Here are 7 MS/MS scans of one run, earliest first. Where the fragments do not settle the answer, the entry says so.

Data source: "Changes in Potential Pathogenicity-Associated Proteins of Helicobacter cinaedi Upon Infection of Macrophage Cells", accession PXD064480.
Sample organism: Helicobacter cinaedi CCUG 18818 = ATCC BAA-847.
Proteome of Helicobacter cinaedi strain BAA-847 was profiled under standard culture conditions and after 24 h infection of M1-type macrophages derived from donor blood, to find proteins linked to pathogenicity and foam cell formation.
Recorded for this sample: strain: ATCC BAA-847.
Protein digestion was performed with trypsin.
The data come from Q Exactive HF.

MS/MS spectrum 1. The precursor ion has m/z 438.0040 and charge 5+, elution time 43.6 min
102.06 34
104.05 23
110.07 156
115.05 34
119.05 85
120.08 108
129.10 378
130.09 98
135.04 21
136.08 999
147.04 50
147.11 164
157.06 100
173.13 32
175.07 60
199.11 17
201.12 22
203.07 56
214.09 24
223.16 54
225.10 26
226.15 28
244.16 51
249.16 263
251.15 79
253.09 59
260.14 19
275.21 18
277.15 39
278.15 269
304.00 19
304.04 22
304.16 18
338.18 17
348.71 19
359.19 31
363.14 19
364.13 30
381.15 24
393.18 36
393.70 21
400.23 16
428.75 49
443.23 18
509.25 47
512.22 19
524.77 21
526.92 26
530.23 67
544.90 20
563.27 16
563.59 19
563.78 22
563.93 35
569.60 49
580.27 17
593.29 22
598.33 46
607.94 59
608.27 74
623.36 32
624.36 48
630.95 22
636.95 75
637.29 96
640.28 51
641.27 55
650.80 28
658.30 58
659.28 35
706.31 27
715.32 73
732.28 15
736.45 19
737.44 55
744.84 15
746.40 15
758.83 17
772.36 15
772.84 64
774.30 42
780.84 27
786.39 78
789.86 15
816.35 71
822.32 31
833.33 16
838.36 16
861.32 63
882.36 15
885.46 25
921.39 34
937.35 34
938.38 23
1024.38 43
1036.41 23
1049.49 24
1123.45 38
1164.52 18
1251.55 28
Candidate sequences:
  YLSDEDREEYVKQHDMK picked at isotope +1 (99%)
Mods: none; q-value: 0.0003
Peak assignments:
* 102.06 = imm(E)
* 104.05 = imm(M)
* 110.07 = imm(H)
* 129.10 = y1-H2O
* 130.09 = y1-NH3
* 136.08 = imm(Y)
* 147.11 = y1
* 173.13 = int(LS-CO)
* 175.07 = int(SD-CO)
* 201.12 = int(LS)
* 203.07 = int(SD)
* 225.10 = int(HD-CO)
* 249.16 = a2
* 253.09 = int(HD)
* 260.14 = y2-H2O
* 277.15 = b2
* 278.15 = y2
* 381.15 = int(QHD)
* 393.18 = y3
* 393.70 = y6++
* 443.23 = y7++
* 509.25 = int(KQHD)
* 524.77 = y8++
* 530.23 = y4
* 569.60 = y13+++
* 580.27 = y9-H2O++
* 607.94 = y14+++
* 608.27 = y14+++ iso1
* 636.95 = y15+++
* 637.29 = y15+++ iso1
* 640.28 = y5-H2O
* 641.27 = y5-NH3
* 658.30 = y5
* 786.39 = y6
* 885.46 = y7

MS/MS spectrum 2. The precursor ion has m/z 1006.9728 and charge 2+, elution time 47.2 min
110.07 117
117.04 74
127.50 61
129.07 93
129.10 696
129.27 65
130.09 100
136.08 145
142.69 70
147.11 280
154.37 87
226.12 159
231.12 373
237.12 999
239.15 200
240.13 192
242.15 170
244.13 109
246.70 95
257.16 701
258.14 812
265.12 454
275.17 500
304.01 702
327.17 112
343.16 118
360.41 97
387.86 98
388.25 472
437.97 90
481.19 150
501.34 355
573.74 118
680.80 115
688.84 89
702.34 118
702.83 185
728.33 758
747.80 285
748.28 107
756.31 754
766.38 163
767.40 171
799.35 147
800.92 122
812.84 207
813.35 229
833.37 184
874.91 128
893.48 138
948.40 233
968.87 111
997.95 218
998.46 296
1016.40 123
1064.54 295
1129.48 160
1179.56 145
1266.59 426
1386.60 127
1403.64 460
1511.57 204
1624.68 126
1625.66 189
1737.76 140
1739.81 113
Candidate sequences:
  TYTDKHSDGNYNDLIQK picked at isotope +1 (99%)
Mods: none; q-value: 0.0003
Peak assignments:
* 110.07 = imm(H)
* 129.10 = y1-H2O
* 130.09 = y1-NH3
* 136.08 = imm(Y)
* 147.11 = y1
* 237.12 = a2
* 242.15 = int(IQ)
* 244.13 = int(DK)
* 257.16 = y2-H2O
* 258.14 = y2-NH3
* 265.12 = b2
* 275.17 = y2
* 388.25 = y3
* 481.19 = b4
* 501.34 = y4
* 702.34 = y12++
* 728.33 = b6-H2O
* 747.80 = b13-NH3++
* 756.31 = b13++
* 766.38 = y13++
* 812.84 = b14++
* 813.35 = b14++ iso1
* 833.37 = b7
* 893.48 = y7
* 948.40 = b8
* 997.95 = precursor-NH3++
* 998.46 = precursor-NH3++ iso1
* 1064.54 = y9
* 1179.56 = y10
* 1266.59 = y11
* 1403.64 = y12
* 1624.68 = b14
* 1737.76 = b15

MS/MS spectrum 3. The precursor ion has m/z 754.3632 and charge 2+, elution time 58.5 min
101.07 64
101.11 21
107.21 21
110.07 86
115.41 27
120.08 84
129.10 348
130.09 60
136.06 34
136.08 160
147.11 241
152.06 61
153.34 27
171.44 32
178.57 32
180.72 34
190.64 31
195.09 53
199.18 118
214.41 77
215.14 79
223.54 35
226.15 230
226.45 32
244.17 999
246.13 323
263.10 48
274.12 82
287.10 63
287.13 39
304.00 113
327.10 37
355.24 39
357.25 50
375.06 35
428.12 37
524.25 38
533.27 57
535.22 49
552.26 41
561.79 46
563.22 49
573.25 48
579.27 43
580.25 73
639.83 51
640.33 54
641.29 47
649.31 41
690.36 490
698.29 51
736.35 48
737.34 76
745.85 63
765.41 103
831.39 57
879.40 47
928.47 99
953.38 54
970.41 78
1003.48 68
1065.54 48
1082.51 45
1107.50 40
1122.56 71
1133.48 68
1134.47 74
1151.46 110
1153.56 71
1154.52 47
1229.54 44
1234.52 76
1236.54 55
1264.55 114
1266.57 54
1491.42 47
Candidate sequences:
  NN[+0.9840]GVGHYGSTYLPK (85%)
  N[+0.9840]NGVGHYGSTYLPK (10%)
Too few site-determining ions to place the modification firmly.
Mods: deamidation on N2
Peak assignments for the first candidate:
* 101.11 = imm(K)
* 110.07 = imm(H)
* 129.10 = y1-H2O
* 130.09 = y1-NH3
* 136.08 = imm(Y)
* 147.11 = y1
* 195.09 = int(GH)
* 226.15 = y2-H2O
* 244.17 = y2
* 287.10 = b3
* 357.25 = y3
* 533.27 = y9++
* 561.79 = y10++
* 563.22 = b6-NH3
* 580.25 = b6
* 639.83 = y12++
* 640.33 = y12++ iso1
* 745.85 = precursor-NH3++
* 765.41 = y7
* 928.47 = y8
* 970.41 = b10-H2O
* 1065.54 = y9
* 1122.56 = y10
* 1133.48 = b11-H2O
* 1134.47 = b11-NH3
* 1151.46 = b11
* 1264.55 = b12

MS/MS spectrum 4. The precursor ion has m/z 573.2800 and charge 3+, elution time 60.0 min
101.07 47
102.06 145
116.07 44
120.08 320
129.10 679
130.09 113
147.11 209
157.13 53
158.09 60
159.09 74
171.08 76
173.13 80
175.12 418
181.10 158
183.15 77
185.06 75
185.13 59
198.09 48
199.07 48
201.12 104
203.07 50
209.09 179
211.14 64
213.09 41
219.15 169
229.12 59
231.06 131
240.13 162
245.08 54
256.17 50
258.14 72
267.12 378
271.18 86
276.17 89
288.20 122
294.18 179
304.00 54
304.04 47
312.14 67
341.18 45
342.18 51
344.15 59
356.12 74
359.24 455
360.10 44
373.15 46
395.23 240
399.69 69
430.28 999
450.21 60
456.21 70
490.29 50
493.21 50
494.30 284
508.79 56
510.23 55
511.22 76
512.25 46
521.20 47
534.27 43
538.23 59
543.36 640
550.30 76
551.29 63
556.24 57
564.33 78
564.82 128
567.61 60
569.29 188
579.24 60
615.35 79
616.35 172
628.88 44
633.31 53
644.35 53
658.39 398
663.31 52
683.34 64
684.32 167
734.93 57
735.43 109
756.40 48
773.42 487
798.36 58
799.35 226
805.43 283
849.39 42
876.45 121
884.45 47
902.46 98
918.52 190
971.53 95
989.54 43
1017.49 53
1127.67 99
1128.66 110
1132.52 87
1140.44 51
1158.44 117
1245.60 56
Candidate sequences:
  QSEKIDDEN[+0.9840]DLAAIR (99%)
Mods: deamidation on N9; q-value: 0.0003
Peak assignments:
* 101.07 = a1
* 102.06 = imm(E)
* 157.13 = int(LA-CO)
* 158.09 = y1-NH3
* 175.12 = y1
* 185.13 = int(LA)
* 198.09 = b2-H2O
* 199.07 = b2-NH3
* 201.12 = int(ID-CO)
* 203.07 = int(DD-CO)
* 229.12 = int(ID)
* 231.06 = int(DD)
* 240.13 = int(EK-H2O)
* 245.08 = int(DE)
* 256.17 = int(LAA)
* 258.14 = int(EK)
* 271.18 = y2-NH3
* 288.20 = y2
* 359.24 = y3
* 360.10 = int(DDE)
* 399.69 = b7-H2O++
* 430.28 = y4
* 543.36 = y5
* 569.29 = b5-NH3
* 579.24 = b10-H2O++
* 658.39 = y6
* 683.34 = b6-H2O
* 684.32 = b6-NH3
* 773.42 = y7
* 798.36 = b7-H2O
* 799.35 = b7-NH3
* 884.45 = y8-H2O
* 902.46 = y8
* 1017.49 = y9
* 1132.52 = y10
* 1158.44 = b10-NH3
* 1245.60 = y11

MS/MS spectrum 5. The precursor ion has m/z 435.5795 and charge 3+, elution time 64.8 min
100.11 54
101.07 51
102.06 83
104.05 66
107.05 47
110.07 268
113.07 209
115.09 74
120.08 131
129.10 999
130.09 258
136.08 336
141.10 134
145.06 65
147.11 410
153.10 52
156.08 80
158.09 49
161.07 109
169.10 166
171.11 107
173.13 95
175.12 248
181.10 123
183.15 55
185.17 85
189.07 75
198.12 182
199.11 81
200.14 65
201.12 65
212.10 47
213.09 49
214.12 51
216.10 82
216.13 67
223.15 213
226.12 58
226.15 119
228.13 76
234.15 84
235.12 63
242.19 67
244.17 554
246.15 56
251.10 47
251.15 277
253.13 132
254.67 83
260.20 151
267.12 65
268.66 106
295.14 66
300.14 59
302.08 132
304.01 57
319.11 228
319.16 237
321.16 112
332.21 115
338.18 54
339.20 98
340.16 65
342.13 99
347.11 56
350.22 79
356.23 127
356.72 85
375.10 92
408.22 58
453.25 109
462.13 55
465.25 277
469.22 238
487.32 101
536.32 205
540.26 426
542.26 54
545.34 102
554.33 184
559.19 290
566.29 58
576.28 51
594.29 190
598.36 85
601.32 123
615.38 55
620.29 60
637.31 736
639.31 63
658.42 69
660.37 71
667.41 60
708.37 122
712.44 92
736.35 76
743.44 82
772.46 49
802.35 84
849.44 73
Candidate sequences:
  KLNPTIPAMYR picked at isotope +1 (99%)
Mods: none; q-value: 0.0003
Peak assignments:
* 104.05 = imm(M)
* 136.08 = imm(Y)
* 158.09 = y1-NH3
* 175.12 = y1
* 242.19 = b2
* 268.66 = b5-H2O++
* 300.14 = int(PAM)
* 319.16 = y5++
* 321.16 = y2-NH3
* 338.18 = y2
* 339.20 = b3-NH3
* 356.23 = b3
* 469.22 = y3
* 536.32 = b5-H2O
* 540.26 = y4
* 554.33 = b5
* 620.29 = y5-NH3
* 637.31 = y5
* 667.41 = b6

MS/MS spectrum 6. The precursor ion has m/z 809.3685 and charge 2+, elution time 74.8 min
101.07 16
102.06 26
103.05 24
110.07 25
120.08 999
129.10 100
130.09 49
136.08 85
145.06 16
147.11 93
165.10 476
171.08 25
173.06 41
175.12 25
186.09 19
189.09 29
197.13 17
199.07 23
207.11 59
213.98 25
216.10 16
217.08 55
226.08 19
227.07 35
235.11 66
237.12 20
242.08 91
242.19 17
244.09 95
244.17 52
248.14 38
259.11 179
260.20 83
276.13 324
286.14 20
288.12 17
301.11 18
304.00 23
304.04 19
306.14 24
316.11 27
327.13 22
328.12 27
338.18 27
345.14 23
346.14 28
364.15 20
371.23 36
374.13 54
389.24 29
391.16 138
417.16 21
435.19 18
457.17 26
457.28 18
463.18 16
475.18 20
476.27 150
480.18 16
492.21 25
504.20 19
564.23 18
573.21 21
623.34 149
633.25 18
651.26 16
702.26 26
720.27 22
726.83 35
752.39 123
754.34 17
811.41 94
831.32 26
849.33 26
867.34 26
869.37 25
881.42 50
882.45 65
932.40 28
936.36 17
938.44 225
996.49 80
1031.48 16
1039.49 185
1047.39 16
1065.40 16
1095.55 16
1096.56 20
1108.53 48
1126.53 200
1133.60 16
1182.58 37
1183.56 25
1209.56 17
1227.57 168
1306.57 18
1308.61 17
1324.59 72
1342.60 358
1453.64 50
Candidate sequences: unknown

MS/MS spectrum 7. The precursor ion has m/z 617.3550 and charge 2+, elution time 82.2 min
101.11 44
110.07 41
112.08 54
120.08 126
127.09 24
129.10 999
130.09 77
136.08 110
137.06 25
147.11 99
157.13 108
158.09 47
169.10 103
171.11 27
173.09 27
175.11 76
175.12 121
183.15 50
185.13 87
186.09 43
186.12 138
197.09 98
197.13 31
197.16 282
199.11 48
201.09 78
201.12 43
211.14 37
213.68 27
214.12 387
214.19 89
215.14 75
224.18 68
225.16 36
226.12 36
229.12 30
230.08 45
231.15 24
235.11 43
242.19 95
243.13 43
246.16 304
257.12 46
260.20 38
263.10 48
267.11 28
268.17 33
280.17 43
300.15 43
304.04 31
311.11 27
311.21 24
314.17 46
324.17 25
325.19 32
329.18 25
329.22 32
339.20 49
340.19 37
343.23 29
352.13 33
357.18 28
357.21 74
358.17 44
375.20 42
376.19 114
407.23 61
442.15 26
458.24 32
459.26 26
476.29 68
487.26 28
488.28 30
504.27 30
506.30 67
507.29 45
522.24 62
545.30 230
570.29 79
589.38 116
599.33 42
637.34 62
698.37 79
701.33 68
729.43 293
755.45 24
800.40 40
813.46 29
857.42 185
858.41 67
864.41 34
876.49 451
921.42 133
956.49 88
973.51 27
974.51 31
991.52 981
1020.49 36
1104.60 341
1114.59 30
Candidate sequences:
  KIDFIAGIEAR picked at isotope +1 (99%)
Mods: none; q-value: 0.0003
Peak assignments:
* 101.11 = a1
* 120.08 = imm(F)
* 158.09 = y1-NH3
* 175.12 = y1
* 214.19 = a2
* 224.18 = b2-H2O
* 225.16 = b2-NH3
* 242.19 = b2
* 246.16 = y2
* 300.15 = int(GIE)
* 314.17 = int(IEA)
* 329.22 = a3
* 339.20 = b3-H2O
* 340.19 = b3-NH3
* 357.21 = b3
* 358.17 = y3-NH3
* 375.20 = y3
* 376.19 = int(IDF)
* 487.26 = b4-NH3
* 488.28 = y4
* 545.30 = y5
* 729.43 = y7
* 876.49 = y8
* 973.51 = y9-H2O
* 974.51 = y9-NH3
* 991.52 = y9
* 1104.60 = y10